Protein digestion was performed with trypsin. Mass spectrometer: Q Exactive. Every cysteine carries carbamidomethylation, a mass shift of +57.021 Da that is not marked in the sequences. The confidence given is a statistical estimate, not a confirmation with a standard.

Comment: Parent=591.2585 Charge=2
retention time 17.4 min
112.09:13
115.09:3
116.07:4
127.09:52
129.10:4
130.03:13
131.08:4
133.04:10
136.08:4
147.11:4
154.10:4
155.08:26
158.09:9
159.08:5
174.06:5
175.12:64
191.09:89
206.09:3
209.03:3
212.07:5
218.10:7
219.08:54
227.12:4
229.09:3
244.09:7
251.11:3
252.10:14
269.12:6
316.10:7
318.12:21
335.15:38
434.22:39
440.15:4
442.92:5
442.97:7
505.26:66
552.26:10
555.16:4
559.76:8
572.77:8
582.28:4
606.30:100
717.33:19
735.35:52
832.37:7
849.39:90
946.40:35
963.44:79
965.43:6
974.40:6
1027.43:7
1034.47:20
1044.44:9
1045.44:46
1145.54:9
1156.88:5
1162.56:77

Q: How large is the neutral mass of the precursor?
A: Mass (neutral) 1180.502 Da, computed as (m/z − 1.00728) × 2.

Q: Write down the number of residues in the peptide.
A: A total of 10 residues.

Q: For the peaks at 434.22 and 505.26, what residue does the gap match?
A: The peaks are 71.04 apart, matching alanine (A) with residue mass 71.04.

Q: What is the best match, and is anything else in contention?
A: M(ox)ANNETAVCR
Chance of being right: 0.99

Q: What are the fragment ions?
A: 112.09 = imm. R-NH3 | 133.04 = imm. C(cam) | 155.08 = b(2)-CH4SO+ | 158.09 = y(1)-NH3+ | 175.12 = y(1)+ | 191.09 = a(2)+ | 219.08 = b(2)+ | 229.09 = int. NN | 244.09 = int. NE | 269.12 = b(3)-CH4SO+ | 316.10 = b(3)-NH3+ | 318.12 = y(2)-NH3+ | 335.15 = y(2)+ | 434.22 = y(3)+ | 505.26 = y(4)+ | 606.30 = y(5)+ | 717.33 = y(6)-H2O+ | 735.35 = y(6)+ | 832.37 = y(7)-NH3+ | 849.39 = y(7)+ | 946.40 = y(8)-NH3+ | 963.44 = y(8)+ | 1034.47 = y(9)+

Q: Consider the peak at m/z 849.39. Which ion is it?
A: The ion y(7)+ accounts for m/z 849.39: the last 7 residues (NETAVCR), charge 1+.

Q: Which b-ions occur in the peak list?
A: b2.

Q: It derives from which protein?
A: Ig-like domain-containing protein (HMPREF9195_00750, A0AA87TFF9, Treponema medium), residues 1094 to 1103.

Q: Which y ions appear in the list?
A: y1, y2, y3, y4, y5, y6, y7, y8 and y9.